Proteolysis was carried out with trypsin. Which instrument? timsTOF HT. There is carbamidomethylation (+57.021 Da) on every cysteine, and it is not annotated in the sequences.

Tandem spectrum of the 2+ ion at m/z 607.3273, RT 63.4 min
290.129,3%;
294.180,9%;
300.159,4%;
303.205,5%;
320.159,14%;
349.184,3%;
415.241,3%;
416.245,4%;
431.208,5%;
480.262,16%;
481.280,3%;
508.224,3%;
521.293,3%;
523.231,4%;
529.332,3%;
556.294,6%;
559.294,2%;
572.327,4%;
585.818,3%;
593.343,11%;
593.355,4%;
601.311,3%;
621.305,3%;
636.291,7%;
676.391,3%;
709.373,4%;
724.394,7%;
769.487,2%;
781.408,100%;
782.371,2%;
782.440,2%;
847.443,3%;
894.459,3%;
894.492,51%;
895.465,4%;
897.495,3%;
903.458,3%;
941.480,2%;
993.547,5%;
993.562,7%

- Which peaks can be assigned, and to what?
  781.408 y6, 894.492 y7, 480.262 y3, 320.159 b3, 593.343 y4, 294.180 y2, 724.394 y5, 993.562 y8, 415.241 b4-H2O, 621.305 b6

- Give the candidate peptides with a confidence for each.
  GYVIGMLWFK - firm, 99%

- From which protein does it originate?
  ATP citrate synthase (NEF87_000072, A0ABY6HJT3), residues 386 to 395.